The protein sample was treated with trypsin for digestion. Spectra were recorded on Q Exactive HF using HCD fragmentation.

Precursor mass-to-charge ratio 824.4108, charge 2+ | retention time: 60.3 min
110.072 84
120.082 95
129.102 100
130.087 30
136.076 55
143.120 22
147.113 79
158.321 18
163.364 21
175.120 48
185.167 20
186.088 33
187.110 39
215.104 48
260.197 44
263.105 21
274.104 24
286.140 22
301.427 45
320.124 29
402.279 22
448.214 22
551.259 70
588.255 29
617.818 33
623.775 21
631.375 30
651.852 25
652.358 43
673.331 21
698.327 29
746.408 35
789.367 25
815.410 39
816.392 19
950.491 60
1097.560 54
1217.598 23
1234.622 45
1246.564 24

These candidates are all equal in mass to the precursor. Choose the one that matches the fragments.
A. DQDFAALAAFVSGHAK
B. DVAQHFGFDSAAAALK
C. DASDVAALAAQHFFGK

Final answer: B, DVAQHFGFDSAAAALK. Matched b and y ions: 1 for A, 16 for B and 2 for C.

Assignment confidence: near certain
Fragment assignments:
mz,ion
110.072,imm(H)
120.082,imm(F)
129.102,y1-H2O+
130.087,y1-NH3+
147.113,y1+
187.110,a2+
215.104,b2+
260.197,y2+
263.105,internal FD
274.104,internal DSA
286.140,b3+
320.124,internal GFD
402.279,y4+
551.259,b5+
588.255,b11++
617.818,y12++
623.775,b12++
631.375,y7+
673.331,y13-NH3++
698.327,b6+
746.408,y8+
815.410,prec-H2O++
950.491,y10+
1097.560,y11+
1217.598,y12-NH3+
1234.622,y12+
1246.564,b12+